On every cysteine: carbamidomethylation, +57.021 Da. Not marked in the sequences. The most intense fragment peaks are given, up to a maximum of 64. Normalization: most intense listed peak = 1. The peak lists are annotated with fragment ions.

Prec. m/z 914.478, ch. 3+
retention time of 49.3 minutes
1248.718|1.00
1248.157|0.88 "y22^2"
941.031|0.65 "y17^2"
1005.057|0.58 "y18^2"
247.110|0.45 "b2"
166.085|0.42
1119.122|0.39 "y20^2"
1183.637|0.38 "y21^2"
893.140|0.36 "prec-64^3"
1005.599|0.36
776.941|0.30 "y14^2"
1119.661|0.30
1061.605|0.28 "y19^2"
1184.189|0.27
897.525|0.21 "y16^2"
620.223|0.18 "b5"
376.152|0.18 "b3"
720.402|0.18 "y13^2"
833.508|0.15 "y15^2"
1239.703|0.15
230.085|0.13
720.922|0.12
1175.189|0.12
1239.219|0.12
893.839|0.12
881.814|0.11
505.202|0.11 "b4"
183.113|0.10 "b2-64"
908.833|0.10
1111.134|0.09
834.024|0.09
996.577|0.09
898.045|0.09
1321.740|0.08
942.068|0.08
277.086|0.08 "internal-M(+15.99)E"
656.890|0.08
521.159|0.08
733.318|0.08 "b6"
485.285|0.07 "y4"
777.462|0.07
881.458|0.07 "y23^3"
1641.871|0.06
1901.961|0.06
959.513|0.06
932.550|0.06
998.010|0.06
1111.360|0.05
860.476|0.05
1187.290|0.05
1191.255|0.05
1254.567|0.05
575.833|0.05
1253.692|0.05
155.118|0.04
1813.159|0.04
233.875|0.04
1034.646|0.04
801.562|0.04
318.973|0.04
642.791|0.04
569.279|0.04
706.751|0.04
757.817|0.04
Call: VM(+15.99)EEDLQSQLLQRLQGSSVVPVNR
Chance of being right: 90%
Mods: oxidation on M2
Monoisotopic mass: 2740.4178 Da
Matched intensity: 53%
Cleavages seen: 12 of 23
Protein: 8-oxo-dGDP phosphatase NUDT18 (NUDT18, Q6ZVK8)
Location: 300-323
Species: Homo sapiens
Residues whose order the peaks leave open: Q12-V20, P21-R24

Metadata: The sample comes from Homo sapiens. Cleavage enzyme: trypsin. How were the ions fragmented? By HCD.